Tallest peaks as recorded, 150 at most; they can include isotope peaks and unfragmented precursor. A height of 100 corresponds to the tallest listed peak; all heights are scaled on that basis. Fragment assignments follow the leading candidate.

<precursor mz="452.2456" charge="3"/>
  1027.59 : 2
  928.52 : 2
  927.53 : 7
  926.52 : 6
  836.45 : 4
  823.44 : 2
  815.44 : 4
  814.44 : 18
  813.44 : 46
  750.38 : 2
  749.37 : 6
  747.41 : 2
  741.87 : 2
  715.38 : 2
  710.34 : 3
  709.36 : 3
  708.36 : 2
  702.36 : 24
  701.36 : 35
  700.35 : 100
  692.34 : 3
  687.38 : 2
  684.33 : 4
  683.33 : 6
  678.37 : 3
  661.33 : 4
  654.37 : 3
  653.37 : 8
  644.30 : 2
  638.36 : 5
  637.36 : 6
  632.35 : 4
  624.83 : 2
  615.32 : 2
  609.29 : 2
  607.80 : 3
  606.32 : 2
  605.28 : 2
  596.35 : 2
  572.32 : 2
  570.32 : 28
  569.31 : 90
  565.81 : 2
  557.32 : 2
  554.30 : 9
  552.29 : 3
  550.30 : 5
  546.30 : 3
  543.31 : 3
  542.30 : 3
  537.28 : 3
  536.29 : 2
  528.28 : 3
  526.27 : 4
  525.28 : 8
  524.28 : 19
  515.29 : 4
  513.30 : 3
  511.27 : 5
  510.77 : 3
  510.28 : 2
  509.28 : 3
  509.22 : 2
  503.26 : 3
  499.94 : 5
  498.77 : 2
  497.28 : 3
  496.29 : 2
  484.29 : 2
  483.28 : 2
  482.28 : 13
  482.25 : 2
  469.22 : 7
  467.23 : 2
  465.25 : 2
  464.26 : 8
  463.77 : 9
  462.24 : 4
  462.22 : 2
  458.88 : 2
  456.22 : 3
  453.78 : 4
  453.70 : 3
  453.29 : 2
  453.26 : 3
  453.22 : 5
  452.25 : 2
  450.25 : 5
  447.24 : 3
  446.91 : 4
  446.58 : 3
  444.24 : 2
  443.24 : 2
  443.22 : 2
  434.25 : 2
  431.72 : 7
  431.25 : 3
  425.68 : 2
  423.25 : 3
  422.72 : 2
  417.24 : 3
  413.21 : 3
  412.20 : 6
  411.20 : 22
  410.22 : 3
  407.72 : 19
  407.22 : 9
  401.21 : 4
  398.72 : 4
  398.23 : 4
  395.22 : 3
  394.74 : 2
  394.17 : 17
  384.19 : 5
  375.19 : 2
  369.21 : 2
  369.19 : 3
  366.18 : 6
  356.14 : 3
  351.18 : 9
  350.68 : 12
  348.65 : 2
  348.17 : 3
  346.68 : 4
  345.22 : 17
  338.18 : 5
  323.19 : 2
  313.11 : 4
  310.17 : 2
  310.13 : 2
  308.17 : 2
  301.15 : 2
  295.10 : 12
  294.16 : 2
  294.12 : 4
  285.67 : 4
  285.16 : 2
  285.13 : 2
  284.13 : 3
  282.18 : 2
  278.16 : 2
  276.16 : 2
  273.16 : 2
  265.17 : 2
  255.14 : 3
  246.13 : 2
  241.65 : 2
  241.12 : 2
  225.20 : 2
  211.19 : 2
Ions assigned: y4 2+ at 241.65, y5 2+ at 285.16, internal-GGSV at 301.15, internal-HLG at 308.17, b4-NH3 at 313.11, internal-SHL at 338.18, y3 at 345.22, y6 2+ at 350.68, y6 2+ iso1 at 351.18, y7 2+ at 407.22, b5-H2O at 411.20, b5-H2O iso1 at 412.20, y8 2+ at 463.77, y8 2+ iso1 at 464.26, internal-LMSH at 469.22, y4 at 482.28, y9 2+ at 513.30, b6-H2O at 524.28, b6-H2O iso1 at 525.28, y5-NH3 at 552.29, y5 at 569.31, y5 iso1 at 570.32, b7-H2O at 637.36, y6-NH3 at 683.33, y6-NH3 iso1 at 684.33, y6 at 700.35, y6 iso1 at 701.36, y6 iso2 at 702.36, y7 at 813.44, y7 iso1 at 814.44, y7 iso2 at 815.44, y8 at 926.52, y8 iso1 at 927.53, y8 iso2 at 928.52
Likeliest peptide: QGGSVILMSHLGR - firm, 99%
Chemical formula: C57H99N19O17S
Monoisotopic mass: 1353.7187 Da
Error: -2.8 ppm
Intensity explained: 59%
Cleavages seen: 7 of 12
Source protein: Phosphoglycerate kinase (pgk, A0AAC9CYZ8)
Measured neutral mass: 1353.715 Da

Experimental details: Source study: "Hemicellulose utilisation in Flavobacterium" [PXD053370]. The biological source of the sample is Flavobacterium sp. F52. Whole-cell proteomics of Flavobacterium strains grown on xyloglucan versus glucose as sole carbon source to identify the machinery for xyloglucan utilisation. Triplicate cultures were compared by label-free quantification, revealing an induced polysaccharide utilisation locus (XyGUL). The proteins were cleaved with trypsin. The measurements were made on Orbitrap Fusion.